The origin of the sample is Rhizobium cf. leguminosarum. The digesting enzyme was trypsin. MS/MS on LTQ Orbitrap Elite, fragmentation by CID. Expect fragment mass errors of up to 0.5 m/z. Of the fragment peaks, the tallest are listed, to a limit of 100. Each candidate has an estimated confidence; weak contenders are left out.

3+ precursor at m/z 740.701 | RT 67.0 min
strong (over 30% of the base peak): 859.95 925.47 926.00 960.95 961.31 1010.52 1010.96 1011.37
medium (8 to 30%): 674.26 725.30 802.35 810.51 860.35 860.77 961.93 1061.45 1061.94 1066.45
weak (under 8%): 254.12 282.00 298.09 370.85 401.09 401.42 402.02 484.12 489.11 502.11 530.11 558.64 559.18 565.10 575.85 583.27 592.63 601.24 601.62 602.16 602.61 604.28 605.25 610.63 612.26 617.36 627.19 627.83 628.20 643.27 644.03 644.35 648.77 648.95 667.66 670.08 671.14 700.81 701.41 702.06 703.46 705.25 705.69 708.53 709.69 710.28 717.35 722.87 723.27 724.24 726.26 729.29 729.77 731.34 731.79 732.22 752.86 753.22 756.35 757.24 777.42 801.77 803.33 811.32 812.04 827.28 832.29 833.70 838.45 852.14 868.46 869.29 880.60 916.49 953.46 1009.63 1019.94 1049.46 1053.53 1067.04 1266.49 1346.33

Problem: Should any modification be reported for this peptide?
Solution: Modifications to report: none.

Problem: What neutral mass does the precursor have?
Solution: M = (m/z − 1.00728) × 3 = 2219.081 Da.

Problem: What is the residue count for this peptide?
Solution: Peptide length = 21 residues.

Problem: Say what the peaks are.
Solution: 601.24 (b6+), 674.26 (y19+++), 705.25 (y6+), 717.35 (y13++), 802.35 (y7+), 803.33 (y7+ M+1), 810.51 (y15++), 859.95 (y16++), 868.46 (b9-H2O+), 925.47 (y17++), 961.31 (y18++), 1010.96 (y19++), 1061.45 (y20++)

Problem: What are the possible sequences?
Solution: VTVAMVDAVMSGKEPEVNDTK
Match confidence: 99%
Competing matches: n/a

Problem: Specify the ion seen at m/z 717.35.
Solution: The ion observed at m/z 717.35 is y13++. It represents the last 13 residues (VMSGKEPEVNDTK), charge 2+.